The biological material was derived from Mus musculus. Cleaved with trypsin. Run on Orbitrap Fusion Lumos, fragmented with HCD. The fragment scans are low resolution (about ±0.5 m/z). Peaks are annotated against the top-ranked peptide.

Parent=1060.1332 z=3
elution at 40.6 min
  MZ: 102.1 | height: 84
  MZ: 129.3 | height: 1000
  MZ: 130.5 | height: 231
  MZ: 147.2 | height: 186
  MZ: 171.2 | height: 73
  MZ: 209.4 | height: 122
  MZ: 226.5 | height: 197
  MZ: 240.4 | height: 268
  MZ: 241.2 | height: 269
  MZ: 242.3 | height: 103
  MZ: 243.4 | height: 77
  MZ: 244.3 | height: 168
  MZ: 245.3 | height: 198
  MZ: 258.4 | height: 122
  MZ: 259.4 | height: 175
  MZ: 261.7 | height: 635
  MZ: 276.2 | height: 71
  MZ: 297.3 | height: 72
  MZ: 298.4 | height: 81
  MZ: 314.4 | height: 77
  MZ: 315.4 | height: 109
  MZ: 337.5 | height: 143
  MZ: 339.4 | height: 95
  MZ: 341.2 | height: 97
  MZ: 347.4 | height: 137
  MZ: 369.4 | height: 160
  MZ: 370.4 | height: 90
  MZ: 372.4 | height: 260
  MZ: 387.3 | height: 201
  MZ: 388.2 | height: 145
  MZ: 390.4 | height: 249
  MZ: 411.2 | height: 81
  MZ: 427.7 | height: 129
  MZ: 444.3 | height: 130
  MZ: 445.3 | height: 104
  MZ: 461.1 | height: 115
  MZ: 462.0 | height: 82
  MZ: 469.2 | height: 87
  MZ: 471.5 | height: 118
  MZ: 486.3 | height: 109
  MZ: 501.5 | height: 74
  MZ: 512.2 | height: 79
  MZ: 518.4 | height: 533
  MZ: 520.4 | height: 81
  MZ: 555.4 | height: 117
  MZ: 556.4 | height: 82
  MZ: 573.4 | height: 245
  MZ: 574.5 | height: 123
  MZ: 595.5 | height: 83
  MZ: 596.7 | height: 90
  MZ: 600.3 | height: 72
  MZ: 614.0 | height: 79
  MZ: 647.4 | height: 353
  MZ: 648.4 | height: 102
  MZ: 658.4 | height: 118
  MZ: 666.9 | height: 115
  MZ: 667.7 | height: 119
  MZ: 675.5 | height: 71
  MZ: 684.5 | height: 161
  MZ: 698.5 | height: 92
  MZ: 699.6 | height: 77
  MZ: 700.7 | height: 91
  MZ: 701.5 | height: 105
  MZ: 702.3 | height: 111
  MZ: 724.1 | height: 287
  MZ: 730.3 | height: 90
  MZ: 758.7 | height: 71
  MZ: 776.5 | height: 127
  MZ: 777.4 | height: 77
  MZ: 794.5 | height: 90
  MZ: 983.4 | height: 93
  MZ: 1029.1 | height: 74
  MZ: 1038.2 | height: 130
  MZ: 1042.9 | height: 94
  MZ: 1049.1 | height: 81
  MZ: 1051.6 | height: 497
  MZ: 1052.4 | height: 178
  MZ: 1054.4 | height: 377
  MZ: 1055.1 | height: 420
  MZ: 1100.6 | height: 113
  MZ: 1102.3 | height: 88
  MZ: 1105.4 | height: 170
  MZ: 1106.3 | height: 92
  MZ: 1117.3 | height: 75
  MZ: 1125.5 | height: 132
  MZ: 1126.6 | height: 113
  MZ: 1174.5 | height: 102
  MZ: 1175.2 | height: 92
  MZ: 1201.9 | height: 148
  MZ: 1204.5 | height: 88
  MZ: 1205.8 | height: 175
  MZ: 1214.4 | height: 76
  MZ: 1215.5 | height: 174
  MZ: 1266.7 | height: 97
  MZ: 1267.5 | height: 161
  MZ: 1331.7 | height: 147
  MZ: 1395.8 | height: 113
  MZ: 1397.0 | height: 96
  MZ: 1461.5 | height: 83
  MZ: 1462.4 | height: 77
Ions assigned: 129.3 is y1-18, 518.4 is y5, 1054.4 is parent-18^3, 647.4 is y6, 724.1 is y13^2, 241.2 is b2-17, 372.4 is y3-18, 390.4 is y3, 573.4 is b5, 387.3 is b3, 147.2 is y1, 1215.5 is b11, 1105.4 is y10, 244.3 is y2-17, 684.5 is b6-18, 369.4 is b3-18, 776.5 is y7, 574.5 is b5 M+1, 258.4 is b2, 555.4 is b5-18, 1100.6 is b10, 702.3 is b6, 701.5 is b13^2, 648.4 is y6 M+1, 1174.5 is y22^2, 1266.7 is b23^2, 1106.3 is y10 M+1, 1102.3 is b20^2, 1204.5 is y11, 1461.5 is y27^2, 777.4 is y7 M+1
Candidates, best first:
#1 KEEGEQ[Deamidated]EVAVDEGSDENKVEAEEEGAENK: 50%
#2 KEEGEQEVAVDEGSDENKVEAEEEGAENK picked at isotope +1: 30%
#3 KEEGEQEVAVDEGSDEN[Deamidated]KVEAEEEGAENK: 10%